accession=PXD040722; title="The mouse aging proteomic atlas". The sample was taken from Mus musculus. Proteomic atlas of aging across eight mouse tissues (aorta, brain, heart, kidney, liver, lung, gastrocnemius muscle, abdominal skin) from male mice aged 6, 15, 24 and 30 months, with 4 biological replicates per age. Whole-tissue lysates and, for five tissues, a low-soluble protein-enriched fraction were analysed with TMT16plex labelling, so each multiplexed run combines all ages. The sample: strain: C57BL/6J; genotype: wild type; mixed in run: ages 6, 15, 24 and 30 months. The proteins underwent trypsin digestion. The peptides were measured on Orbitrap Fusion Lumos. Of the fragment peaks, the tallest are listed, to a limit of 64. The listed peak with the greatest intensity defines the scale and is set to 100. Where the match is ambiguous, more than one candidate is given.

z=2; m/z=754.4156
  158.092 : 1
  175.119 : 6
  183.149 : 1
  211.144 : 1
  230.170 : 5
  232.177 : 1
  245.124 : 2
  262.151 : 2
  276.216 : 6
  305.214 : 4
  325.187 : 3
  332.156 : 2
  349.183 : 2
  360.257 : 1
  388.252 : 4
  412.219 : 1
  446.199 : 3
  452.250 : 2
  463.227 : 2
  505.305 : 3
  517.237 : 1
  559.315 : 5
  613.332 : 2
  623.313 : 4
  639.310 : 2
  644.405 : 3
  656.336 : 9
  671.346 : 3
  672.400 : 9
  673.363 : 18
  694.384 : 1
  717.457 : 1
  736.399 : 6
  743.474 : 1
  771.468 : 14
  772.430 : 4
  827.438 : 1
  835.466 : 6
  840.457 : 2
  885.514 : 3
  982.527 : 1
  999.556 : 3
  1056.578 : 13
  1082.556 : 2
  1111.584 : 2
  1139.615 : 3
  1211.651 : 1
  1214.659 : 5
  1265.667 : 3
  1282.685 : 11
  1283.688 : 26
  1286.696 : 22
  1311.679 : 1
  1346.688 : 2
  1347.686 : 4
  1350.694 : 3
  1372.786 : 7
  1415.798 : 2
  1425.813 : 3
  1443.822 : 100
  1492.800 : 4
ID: [TMTpro]-M[Oxidation]GNIVPLNSSR (very strong)
Mods: a TMTpro tag on the N-terminus and oxidation on M1 | Calculated monoisotopic mass: 1506.8149 Da | Precursor mass error: +1.2 ppm | Intensity explained: 34% | Measured neutral mass: 1506.817 Da
Peak assignments: y6 at 673.363, b5-CH4SO at 771.468, y10 at 1056.578, b4-CH4SO at 672.400, y6-NH3 at 656.336, b4 at 736.399, b5 at 835.466, y1 at 175.119, b3-CH4SO at 559.315, y7 at 772.430, b3 at 623.313, tag ion at 305.214, int(PLN) at 325.187, y8 at 885.514, y4-NH3 at 446.199, y9 at 999.556, b1 at 452.250, y2-NH3 at 245.124, y2 at 262.151, y3 at 349.183, y4 at 463.227, y3-NH3 at 332.156, int(PLNS) at 412.219, y9-NH3 at 982.527, y1-NH3 at 158.092